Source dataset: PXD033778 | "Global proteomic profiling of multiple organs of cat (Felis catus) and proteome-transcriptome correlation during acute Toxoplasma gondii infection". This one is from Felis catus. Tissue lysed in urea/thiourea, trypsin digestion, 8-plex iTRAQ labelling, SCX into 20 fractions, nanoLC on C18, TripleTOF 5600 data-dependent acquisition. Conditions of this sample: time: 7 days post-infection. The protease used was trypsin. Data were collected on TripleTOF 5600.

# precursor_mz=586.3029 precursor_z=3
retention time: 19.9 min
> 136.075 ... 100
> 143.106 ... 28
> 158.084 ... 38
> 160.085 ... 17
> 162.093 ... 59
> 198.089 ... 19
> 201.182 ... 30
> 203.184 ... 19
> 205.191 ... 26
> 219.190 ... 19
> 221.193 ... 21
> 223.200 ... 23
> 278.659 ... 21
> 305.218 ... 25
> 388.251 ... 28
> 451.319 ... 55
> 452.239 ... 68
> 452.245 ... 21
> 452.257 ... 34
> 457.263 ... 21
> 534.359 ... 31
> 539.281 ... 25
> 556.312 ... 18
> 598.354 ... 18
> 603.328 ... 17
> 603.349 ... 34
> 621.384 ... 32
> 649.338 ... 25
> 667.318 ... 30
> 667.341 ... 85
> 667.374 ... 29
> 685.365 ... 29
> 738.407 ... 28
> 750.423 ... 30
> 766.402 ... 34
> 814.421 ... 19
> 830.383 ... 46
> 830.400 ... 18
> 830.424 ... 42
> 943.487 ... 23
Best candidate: [iTRAQ8plex]-M[Oxidation]SQYLESM[Oxidation]K[iTRAQ8plex] - 99%
Mods: an iTRAQ 8-plex tag on the N-terminus, oxidation on M1, oxidation on M8 and an iTRAQ 8-plex tag on K9 | Calculated mass: 1755.8997 Da | Mass error: -7.3 ppm | Backbone bonds with an ion: 7 of 8 | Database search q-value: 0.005 | Measured neutral mass: 1755.887 Da | Order not fixed by the main ion series: E6-S7
Ion assignments:
136.075 Imm-Y
451.319 y1
452.245 b1
534.359 y2-CH4SO
539.281 b2
598.354 y2
621.384 y3-CH4SO
667.341 b3
667.374 y3-H2O
766.402 b4-CH4SO
814.421 y4
830.400 b4
943.487 b5